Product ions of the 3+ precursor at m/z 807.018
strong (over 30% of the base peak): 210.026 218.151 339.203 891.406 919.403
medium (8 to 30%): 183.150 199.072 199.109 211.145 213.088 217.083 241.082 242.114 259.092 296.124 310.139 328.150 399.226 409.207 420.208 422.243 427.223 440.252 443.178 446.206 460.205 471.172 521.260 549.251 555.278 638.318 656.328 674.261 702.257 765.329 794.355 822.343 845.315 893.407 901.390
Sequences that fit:
1) ESPLQTPTEDGSEEPGSET[Formyl]SDAK [20%]
2) ESPLQTPTEDGSEEPGS[Formyl]ETSDAK [15%]
The peaks do not settle the modification site.
Peak assignments (first sequence): 183.150: int PL-CO, 199.072: b2-H2O+, 199.109: int TP, 211.145: int PL, 217.083: b2+, 218.151: y2+, 241.082: int EE-H2O, 242.114: int PGS, 259.092: int EE, 296.124: b3-H2O+, 310.139: int PTE-H2O, 328.150: int PTE, 339.203: int PLQ, 399.226: a4+, 409.207: b4-H2O+, 420.208: y4+, 427.223: b4+, 440.252: int PLQT, 443.178: int PTED, 460.205: y9++, 549.251: y5+, 555.278: b5+, 638.318: b6-H2O+, 656.328: b6+, 765.329: y7+, 822.343: y8+, 901.390: y9-H2O+, 919.403: y9+

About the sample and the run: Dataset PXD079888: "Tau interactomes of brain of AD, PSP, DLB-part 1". This sample is of Homo sapiens origin. Sample details: material: postmortem brain; clinical group: dementia with Lewy bodies; treatment: pull-down with T18 anti-misfolded tau antibody. Digestion: trypsin. Note that the data were acquired on Q Exactive with HCD fragmentation.